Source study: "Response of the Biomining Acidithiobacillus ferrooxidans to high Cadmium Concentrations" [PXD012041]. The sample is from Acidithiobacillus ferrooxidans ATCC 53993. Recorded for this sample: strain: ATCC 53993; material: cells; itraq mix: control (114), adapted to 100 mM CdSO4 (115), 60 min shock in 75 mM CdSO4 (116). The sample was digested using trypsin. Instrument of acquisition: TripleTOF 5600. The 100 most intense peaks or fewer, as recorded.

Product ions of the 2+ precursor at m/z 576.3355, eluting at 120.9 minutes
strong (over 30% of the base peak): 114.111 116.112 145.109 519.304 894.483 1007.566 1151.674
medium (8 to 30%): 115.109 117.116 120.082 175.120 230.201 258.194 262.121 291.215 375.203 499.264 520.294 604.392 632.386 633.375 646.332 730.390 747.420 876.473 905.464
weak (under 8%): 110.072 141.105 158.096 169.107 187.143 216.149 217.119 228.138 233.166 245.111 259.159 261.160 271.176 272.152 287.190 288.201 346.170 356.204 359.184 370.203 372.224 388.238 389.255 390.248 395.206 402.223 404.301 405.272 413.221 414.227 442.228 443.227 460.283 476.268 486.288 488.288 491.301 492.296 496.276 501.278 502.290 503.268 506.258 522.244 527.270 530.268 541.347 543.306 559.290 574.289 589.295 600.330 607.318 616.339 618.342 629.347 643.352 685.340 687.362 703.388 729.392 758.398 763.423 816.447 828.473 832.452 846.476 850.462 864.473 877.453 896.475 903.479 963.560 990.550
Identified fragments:
- 175.120: y1
- 288.201: y2
- 389.255: y3
- 520.294: y4
- 633.375: y5
- 747.420: y6
- 894.483: y7
- 258.194: b1
- 519.304: b3
- 632.386: b4
- 763.423: b5
- 864.473: b6
- 271.176: y2-NH3
- 372.224: y3-NH3
- 502.290: y4-H2O
- 503.268: y4-NH3
- 616.339: y5-NH3
- 730.390: y6-NH3
- 876.473: y7-H2O
- 877.453: y7-NH3
- 846.476: b6-H2O
- 230.201: a1
- 491.301: a3
- 604.392: a4
- 1151.674: precursor
- 375.203: FNL internal
- 120.082: immonium F
- 145.109: cleaved tag
- 114.111: reporter ion
- 115.109: reporter ion
- 116.112: reporter ion
- 117.116: reporter ion
Candidate: [+144.1021]-IFNLMTIR (almost certain)
Formula: C50[13C]3H90N13[15N]O12S | Matched intensity: 54% | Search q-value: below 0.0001 | Source protein: CbbBc protein (DN052_07920, A0A2W1K411) | Residues: 636-643 | Precursor neutral mass: 1150.656 Da | Order taken from the database: none